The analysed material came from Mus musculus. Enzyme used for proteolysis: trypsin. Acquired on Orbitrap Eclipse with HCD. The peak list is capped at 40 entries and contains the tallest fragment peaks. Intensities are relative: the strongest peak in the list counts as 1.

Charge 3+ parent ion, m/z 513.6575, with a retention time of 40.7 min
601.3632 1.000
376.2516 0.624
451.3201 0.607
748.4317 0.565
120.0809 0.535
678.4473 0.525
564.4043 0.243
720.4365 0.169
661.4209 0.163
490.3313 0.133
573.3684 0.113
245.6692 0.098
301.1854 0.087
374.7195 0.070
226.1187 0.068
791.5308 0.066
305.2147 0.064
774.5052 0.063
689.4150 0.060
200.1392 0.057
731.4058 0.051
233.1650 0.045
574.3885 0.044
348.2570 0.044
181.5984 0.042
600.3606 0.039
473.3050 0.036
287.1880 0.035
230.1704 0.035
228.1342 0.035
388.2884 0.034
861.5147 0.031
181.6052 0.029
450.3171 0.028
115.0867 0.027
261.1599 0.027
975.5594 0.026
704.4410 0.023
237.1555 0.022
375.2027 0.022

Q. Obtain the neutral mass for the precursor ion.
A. First m/z − 1.00728, then × 3: 1537.951 Da.

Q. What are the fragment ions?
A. 451.3201 = y_1 | 564.4043 = y_2 | 678.4473 = y_3 | 791.5308 = y_4 | 376.2516 = b_1 | 473.3050 = b_2 | 601.3632 = b_3 | 748.4317 = b_4 | 861.5147 = b_5 | 975.5594 = b_6 | 661.4209 = y_3-NH3 | 774.5052 = y_4-NH3 | 731.4058 = b_4-NH3 | 348.2570 = a_1 | 573.3684 = a_3 | 720.4365 = a_4 | 200.1392 = IN-CO internal | 226.1187 = PQ internal | 228.1342 = IN internal | 233.1650 = FI-CO internal | 261.1599 = FI internal | 375.2027 = FIN internal | 120.0809 = immonium F | 305.2147 = cleaved tag

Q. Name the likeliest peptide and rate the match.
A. [+304.2071]-APQFINLK[+304.2071] (almost certain, 99%)

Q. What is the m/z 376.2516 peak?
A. The identity of the m/z 376.2516 peak is b_1: the first residue (A), charge 1+.